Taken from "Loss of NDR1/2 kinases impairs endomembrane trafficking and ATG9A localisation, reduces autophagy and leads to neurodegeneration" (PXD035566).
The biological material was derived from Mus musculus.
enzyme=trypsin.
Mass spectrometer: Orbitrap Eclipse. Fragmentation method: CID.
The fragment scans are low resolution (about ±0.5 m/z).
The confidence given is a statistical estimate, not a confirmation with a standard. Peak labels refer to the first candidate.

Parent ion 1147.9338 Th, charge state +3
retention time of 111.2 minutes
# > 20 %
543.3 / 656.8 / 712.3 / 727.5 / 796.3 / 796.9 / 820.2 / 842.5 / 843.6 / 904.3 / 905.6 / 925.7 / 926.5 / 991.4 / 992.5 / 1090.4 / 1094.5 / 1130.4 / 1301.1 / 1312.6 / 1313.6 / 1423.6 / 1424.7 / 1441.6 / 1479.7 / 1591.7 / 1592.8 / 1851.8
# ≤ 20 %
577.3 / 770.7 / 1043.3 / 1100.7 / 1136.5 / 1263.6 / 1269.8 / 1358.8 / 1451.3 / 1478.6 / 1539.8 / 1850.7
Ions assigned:
577.3 y3 +NSK(+229.16)
904.3 y6 +PTE
991.4 y7 +S
1312.6 y10 +PSH
656.8 y10++
1539.8 y12 +VQ
1850.7 y15 +PDV
925.7 y15++
1090.4 y18++ +TNL
1301.1 y22++
543.3 b3 +(+229.16)-SLL
727.5 b5 +LA
842.5 b6 +D
1100.7 b9 +SNG
1263.6 b10 +Y
1478.6 b12 +TN
1591.7 b13 +L
796.3 b13++
1269.8 b22++
1423.6 y11-NH3
1441.6 y25-NH3++ or y25-H2O++
843.6 b6 M+1
992.5 y7 M+1
1313.6 y10 M+1
1424.7 y11-NH3 M+1
1592.8 b13 M+1
1851.8 y15 M+1
Best hit: (+229.16)-SLLLADSNGYTNLPDVVQPSHSPTENSK(+229.16) [firm, 99%]
Formula: C144[13C]8H243N37[15N]2O51
Monoisotopic mass: 3440.7829 Da
Matched intensity: 75%
Cleavages seen: 12 of 27
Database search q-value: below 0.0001
Taxon: Mus musculus
Neutral mass: 3440.780 Da